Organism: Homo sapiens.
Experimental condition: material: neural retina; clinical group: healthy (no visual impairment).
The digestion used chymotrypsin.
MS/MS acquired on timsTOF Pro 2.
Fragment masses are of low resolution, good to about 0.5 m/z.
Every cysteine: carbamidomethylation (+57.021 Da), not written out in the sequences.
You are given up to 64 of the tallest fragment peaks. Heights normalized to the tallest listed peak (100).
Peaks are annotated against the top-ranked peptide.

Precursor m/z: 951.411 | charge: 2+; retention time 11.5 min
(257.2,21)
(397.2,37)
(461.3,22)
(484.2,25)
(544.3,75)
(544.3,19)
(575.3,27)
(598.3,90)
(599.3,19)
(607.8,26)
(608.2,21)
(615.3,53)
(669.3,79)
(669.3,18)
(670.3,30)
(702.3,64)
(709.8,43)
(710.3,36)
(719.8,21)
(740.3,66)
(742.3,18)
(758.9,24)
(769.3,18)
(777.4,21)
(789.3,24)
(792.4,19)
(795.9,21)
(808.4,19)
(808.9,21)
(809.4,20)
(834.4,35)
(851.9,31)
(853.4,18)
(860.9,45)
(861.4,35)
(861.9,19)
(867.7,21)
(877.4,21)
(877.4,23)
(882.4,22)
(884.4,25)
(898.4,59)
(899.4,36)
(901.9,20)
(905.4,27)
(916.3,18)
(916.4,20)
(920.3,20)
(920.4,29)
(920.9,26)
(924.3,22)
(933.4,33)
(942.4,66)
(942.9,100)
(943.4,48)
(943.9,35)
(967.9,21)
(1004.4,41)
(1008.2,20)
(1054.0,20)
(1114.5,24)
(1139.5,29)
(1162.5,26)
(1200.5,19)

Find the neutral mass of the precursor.
Mass (neutral) 1900.807 Da, computed as (m/z − 1.00728) × 2.

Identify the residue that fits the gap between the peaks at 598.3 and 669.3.
The spacing comes out at 71.0. That corresponds to alanine (A), residue mass 71.0.

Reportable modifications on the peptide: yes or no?
No, none.

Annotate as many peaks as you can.
- 942.9: prec-H2O²⁺
- 598.3: y5
- 669.3: y6
- 544.3: b5
- 740.3: y7
- 702.3: b7
- 898.4: y9
- 615.3: b6
- 1004.4: b10
- 397.2: y3
- 899.4: y9 M+1
- 1162.5: b12
- 484.2: y4
- 789.3: b8
- 257.2: b2
- 1200.5: y12
- 599.3: y5 M+1

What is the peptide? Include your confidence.
- QQSAEASSSQGTAANSQSY (99%)

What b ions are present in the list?
b2, b5, b6, b7, b8, b10 and b12.

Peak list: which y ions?
y3, y4, y5, y6, y7, y9 and y12.

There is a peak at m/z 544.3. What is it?
The ion observed at m/z 544.3 is b5. It represents the first 5 residues (QQSAE), charge 1+.